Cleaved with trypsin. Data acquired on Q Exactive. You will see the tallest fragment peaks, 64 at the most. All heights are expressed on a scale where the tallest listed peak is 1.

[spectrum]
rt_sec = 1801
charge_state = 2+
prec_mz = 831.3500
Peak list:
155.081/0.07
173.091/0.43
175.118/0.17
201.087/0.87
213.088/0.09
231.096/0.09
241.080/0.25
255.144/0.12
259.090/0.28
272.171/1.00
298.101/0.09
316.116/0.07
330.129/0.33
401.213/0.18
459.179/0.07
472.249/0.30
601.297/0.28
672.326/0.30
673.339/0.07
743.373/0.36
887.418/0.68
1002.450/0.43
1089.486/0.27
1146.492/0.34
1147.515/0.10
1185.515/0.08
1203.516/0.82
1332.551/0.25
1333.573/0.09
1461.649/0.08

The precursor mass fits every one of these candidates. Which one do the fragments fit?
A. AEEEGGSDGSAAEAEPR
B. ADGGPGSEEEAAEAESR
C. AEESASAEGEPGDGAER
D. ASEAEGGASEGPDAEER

It's A: AEEEGGSDGSAAEAEPR. Matched b and y ions by option: 16 for A, 1 for B, 4 for C and 1 for D.

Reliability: high
Fragment annotation: 175.118 (y1) | 272.171 (y2) | 401.213 (y3) | 472.249 (y4) | 601.297 (y5) | 672.326 (y6) | 743.373 (y7) | 887.418 (y9) | 1002.450 (y10) | 1089.486 (y11) | 1146.492 (y12) | 1203.516 (y13) | 1332.551 (y14) | 201.087 (b2) | 330.129 (b3) | 459.179 (b4) | 255.144 (y2-NH3) | 1185.515 (y13-H2O) | 173.091 (a2) | 231.096 (EE-CO internal) | 241.080 (EE-H2O internal) | 259.090 (EE internal)